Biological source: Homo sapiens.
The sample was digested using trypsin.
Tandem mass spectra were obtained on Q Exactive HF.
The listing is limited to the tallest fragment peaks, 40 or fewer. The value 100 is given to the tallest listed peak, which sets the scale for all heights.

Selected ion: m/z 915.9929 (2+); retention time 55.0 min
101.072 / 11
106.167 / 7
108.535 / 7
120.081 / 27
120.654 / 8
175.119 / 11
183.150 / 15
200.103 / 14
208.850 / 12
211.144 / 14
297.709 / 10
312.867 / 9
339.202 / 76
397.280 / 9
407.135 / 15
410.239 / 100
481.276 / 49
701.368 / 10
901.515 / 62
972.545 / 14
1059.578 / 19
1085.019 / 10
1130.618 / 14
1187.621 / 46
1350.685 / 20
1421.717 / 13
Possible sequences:
- [Delta:H(2)C(2)]-ALQAAYGASAPSVTSAALR | 90%
Modifications: an acetaldehyde adduct on the N-terminus; Theoretical neutral mass: 1829.9636 Da; Bond coverage: 9 of 18; Protein match: Aflatoxin B1 aldehyde reductase member 2 (AKR7A2, O43488); Neutral mass: 1829.971 Da; Residues whose order the peaks leave open: A1-L2, Y6-G7, P11-L18
Identified fragments: 410.239 b4; 339.202 b3; 901.515 y9; 481.276 b5; 1059.578 y11; 183.150 a2; 211.144 b2; 200.103 internal-QA; 972.545 y10; 1130.618 y12; 101.072 immonium Q; 175.119 y1